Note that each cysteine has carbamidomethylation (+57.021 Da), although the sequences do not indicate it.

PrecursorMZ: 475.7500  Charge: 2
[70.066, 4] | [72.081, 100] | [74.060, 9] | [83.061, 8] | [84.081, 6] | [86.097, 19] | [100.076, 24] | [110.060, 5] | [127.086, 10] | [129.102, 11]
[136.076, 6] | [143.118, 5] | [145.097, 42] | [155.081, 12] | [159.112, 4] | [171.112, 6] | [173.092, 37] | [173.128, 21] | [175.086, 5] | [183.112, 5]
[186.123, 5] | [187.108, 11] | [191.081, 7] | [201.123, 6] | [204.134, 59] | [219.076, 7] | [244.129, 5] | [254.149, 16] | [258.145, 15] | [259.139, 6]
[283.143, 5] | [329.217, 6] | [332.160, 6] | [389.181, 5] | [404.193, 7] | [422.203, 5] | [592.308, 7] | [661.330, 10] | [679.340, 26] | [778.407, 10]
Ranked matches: {"ATVSGLW[+31.9898]GK": "90%"}
Mods: dioxidation on W7 | Calculated mass: 949.4869 Da | Error: -1.5 ppm | Share of listed intensity explained: 83% | Backbone bonds with an ion: 5 of 8 | Protein match: Hemoglobin subunit beta-2 (P11517) | Protein's organism: Rattus norvegicus
Peak assignments:
  204.13 y2
  422.20 y3
  592.31 y5
  679.34 y6
  778.41 y7
  173.09 b2
  129.10 y1-H2O
  186.12 y2-H2O
  187.11 y2-NH3
  404.19 y3-H2O
  661.33 y6-H2O
  155.08 b2-H2O
  254.15 b3-H2O
  145.10 a2
  143.12 int. GL-CO
  171.11 int. GL
  173.13 int. TV-CO
  183.11 int. TV-H2O
  201.12 int. TV
  244.13 int. VSG
  258.15 int. SGL
  332.16 int. LW[+31.9898]
  389.18 int. GLW[+31.9898]
  72.08 immonium V
  74.06 immonium T
  84.08 immonium K-NH3
  86.10 immonium L/I

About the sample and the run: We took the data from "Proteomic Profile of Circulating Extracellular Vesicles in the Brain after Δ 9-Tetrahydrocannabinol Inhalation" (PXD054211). This sample is of Rattus norvegicus origin. Recorded for this sample: strain: Wistar; material: cerebrospinal fluid extracellular vesicles; extract: size-exclusion EV isolation, RIPA lysis, tryptic digest. Protein digestion was performed with trypsin. Instrument for these spectra: Q Exactive HF-X.